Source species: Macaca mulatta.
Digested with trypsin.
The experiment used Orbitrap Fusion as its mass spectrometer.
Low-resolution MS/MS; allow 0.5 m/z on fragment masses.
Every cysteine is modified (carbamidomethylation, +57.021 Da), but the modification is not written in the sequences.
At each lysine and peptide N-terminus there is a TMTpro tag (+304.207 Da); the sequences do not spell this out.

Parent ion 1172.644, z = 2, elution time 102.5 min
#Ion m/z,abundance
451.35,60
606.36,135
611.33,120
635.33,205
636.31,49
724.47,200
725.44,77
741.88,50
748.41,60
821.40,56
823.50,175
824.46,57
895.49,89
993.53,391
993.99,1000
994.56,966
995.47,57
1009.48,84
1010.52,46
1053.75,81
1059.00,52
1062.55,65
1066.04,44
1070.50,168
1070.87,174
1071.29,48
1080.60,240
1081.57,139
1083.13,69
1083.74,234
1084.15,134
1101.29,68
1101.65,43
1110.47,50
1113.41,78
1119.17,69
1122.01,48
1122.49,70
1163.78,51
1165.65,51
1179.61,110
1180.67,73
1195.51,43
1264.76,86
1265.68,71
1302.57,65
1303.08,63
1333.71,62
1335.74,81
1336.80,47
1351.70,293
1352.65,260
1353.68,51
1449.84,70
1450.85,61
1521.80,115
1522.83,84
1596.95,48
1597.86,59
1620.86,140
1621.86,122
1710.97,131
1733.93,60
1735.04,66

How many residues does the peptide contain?
Its length is 16 residues.

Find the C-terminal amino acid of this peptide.
Lysine (K).

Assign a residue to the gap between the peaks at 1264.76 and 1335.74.
The gap comes to 70.98. The residue that fits is alanine (A), residue mass 71.04.

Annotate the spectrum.
* 451.35 = y1+
* 611.33 = y2+
* 724.47 = y3+
* 823.50 = y4+
* 993.53 = y6+
* 1165.65 = y8+
* 1264.76 = y9+
* 1335.74 = y10+
* 1449.84 = y11+
* 1596.95 = y12+
* 635.33 = b3+
* 748.41 = b4+
* 895.49 = b5+
* 1009.48 = b6+
* 1080.60 = b7+
* 1179.61 = b8+
* 1351.70 = b10+
* 1521.80 = b12+
* 1620.86 = b13+
* 1733.93 = b14+
* 1062.55 = b7-H2O+
* 1333.71 = b10-H2O+
* 1163.78 = precursor-H2O++
* 636.31 = b3+ iso1
* 824.46 = y4+ iso1
* 1010.52 = b6+ iso1
* 1081.57 = b7+ iso1
* 1180.67 = b8+ iso1
* 1265.68 = y9+ iso1
* 1336.80 = y10+ iso1
* 1352.65 = b10+ iso1
* 1450.85 = y11+ iso1
* 1522.83 = b12+ iso1
* 1597.86 = y12+ iso1
* 1621.86 = b13+ iso1
* 1735.04 = b14+ iso1

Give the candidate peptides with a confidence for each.
1. TNDLFNAVGDGIVLCK, probability 99%

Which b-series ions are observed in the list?
b3, b4, b5, b6, b7, b8, b10, b12, b13 and b14.